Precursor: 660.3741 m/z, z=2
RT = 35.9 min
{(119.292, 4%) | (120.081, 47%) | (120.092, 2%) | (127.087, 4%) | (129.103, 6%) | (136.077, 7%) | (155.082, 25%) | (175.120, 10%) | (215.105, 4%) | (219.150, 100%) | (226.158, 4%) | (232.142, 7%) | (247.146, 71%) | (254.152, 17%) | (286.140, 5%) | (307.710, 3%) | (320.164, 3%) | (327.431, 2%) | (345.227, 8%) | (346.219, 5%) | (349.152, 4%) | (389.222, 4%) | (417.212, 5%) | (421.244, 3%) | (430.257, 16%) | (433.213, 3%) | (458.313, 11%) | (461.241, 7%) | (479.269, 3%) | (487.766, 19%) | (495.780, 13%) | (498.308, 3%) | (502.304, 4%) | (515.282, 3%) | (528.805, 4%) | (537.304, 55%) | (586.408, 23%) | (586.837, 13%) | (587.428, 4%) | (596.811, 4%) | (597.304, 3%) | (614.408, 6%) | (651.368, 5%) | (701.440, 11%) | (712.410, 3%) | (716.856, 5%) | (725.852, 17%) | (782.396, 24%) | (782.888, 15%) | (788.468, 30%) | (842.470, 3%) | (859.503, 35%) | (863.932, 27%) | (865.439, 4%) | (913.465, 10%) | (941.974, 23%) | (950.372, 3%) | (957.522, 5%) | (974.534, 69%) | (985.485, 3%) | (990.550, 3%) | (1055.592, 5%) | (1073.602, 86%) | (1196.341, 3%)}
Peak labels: 120.081 immonium F | 175.120 y1 | 215.105 int. VD | 219.150 a2 | 232.142 y2 | 247.146 b2 | 286.140 int. VDA | 345.227 y3 | 346.219 b3 | 430.257 y8 2+ | 458.313 y4 | 461.241 b4 | 487.766 y9 2+ | 537.304 y10 2+ | 586.408 y5 | 586.837 y11 2+ | 651.368 precursor-H2O 2+ | 701.440 y6 | 788.468 y7 | 842.470 y8-NH3 | 859.503 y8 | 957.522 b9-H2O | 974.534 y9 | 1055.592 y10-H2O | 1073.602 y10
Top candidate: FVVDASDKILGR (prob. 0.99)
Mods: none
Elemental formula: C59H98N16O18
Calculated mass: 1318.7245 Da
Intensity explained: 70%
Backbone bonds with an ion: 11 of 11
Neutral mass: 1318.734 Da
Order not shown by the fragments: none

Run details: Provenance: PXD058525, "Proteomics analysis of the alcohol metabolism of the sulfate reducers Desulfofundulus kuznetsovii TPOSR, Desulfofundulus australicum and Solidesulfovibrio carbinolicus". Recorded for this sample: material: cells; genotype: wild type; treatment: electron donor: ethanol; dose: 20 mM; medium: sulfate basal medium with cobalt and vitamin B12; time: mid-exponential phase. Protease: trypsin. Which instrument and fragmentation? Orbitrap Exploris 480 and HCD.